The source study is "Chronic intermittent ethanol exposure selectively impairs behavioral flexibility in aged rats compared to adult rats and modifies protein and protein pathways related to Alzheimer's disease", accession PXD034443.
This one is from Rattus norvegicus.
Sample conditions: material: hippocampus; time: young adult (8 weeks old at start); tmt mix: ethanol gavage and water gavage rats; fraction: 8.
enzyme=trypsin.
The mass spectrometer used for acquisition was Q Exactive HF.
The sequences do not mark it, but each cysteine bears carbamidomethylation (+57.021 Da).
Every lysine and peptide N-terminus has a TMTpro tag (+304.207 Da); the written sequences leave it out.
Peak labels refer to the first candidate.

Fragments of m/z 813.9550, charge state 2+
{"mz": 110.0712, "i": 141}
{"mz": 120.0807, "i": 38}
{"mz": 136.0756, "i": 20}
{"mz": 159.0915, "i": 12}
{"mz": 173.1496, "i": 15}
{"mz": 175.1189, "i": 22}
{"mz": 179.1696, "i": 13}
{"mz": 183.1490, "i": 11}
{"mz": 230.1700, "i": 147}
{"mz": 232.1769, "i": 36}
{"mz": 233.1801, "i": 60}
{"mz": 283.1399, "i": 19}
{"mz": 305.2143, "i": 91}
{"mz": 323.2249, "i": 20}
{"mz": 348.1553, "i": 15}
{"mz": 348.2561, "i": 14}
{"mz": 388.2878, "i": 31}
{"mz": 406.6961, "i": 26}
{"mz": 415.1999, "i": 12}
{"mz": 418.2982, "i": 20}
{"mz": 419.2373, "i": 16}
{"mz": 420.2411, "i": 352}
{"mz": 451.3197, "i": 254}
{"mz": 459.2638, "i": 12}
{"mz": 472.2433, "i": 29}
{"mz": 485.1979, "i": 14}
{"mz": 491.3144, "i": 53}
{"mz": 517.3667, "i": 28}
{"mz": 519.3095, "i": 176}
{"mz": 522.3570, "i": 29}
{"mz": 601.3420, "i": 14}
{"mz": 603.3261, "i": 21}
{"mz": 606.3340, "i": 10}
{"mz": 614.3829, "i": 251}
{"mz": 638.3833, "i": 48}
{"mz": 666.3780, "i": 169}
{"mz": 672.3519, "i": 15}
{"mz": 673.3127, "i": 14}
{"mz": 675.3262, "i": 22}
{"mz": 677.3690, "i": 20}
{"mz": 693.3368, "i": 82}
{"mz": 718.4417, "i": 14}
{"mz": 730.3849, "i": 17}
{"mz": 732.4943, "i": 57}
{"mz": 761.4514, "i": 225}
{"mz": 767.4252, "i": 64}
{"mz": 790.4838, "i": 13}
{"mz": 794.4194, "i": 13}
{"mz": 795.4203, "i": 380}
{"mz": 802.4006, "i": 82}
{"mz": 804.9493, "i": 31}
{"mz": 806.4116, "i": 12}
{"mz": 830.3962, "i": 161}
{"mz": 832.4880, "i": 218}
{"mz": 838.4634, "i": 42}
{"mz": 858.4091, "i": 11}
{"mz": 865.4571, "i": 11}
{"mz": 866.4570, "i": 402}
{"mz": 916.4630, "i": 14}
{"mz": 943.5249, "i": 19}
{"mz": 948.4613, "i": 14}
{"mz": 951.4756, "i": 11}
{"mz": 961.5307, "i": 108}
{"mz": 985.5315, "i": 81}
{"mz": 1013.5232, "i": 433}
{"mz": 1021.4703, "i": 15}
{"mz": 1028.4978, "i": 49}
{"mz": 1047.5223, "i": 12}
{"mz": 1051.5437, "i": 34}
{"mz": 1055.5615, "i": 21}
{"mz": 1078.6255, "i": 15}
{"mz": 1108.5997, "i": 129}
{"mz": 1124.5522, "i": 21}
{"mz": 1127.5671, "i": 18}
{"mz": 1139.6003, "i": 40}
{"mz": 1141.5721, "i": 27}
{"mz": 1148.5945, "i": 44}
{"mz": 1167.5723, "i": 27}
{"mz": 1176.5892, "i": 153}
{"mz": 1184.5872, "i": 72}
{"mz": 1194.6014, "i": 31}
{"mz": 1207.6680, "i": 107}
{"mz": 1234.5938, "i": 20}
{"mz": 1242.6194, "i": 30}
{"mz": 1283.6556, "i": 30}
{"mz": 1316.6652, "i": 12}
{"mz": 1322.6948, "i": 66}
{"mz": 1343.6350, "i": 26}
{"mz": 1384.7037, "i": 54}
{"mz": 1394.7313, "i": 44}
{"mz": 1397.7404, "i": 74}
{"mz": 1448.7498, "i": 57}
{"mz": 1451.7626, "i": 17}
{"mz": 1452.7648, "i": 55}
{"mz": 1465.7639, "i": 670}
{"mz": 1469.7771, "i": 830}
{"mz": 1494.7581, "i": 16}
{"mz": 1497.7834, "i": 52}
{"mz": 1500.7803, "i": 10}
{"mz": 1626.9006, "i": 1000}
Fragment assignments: 451.32 is y1, 614.38 is y2, 761.45 is y3, 832.49 is y4, 961.53 is y5, 1108.60 is y6, 1207.67 is y7, 420.24 is b1, 519.31 is b2, 666.38 is b3, 795.42 is b4, 866.46 is b5, 1013.52 is b6, 1176.59 is b7, 943.52 is y5-H2O, 491.31 is a2, 638.38 is a3, 767.43 is a4, 838.46 is a5, 985.53 is a6, 1148.59 is a7, 804.95 is precursor-H2O++, 1626.90 is precursor, 348.16 is internal FEA, 120.08 is imm(F), 136.08 is imm(Y), 305.21 is cleaved tag
Peptide matches:
#1 DVFEAFYK, very high
Modified residues: only the fixed ones; Calculated monoisotopic mass: 1625.8950 Da; Precursor error: +0.3 ppm; Explained intensity: 56%; Bond coverage: 7 of 7; Neutral mass: 1625.895 Da; Order not fixed by the main ion series: none